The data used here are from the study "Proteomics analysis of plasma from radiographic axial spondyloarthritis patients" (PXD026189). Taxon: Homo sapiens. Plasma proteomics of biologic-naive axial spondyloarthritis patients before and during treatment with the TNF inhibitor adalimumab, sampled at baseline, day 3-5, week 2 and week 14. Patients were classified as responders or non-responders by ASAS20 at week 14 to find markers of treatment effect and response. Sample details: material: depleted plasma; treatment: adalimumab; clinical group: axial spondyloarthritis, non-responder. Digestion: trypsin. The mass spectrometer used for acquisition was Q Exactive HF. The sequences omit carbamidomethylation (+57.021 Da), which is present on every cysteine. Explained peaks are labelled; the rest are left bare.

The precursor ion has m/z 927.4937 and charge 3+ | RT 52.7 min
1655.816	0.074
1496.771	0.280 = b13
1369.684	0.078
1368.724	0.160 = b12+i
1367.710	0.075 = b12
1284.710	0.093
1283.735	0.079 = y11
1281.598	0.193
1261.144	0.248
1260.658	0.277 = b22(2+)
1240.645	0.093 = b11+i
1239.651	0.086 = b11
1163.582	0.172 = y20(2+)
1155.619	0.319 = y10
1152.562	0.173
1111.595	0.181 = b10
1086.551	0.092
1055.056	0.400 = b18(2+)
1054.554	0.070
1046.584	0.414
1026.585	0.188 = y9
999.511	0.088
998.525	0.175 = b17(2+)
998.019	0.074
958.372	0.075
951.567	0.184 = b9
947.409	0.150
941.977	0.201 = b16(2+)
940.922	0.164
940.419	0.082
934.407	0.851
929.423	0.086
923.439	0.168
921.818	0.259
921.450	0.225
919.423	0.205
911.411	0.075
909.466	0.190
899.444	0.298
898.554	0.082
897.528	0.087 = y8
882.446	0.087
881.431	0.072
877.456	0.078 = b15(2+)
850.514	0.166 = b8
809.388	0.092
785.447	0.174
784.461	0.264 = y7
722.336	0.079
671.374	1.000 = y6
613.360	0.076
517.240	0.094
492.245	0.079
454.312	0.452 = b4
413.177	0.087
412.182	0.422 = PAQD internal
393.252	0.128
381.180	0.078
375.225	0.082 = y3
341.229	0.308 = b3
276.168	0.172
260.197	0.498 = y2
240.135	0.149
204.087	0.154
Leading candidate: ALRLPPTTTCQQQ(deam)KEELLPAQDIK isolated at M+1 (90%)
Chemical formula: C120H203N33O40S | Explained intensity: 51% | Protein match: Complement factor B (CFB, P00751) | Location: 606-629 | Residues whose order the peaks leave open: A1-R3, P5-T8, P19-Q21, I23-K24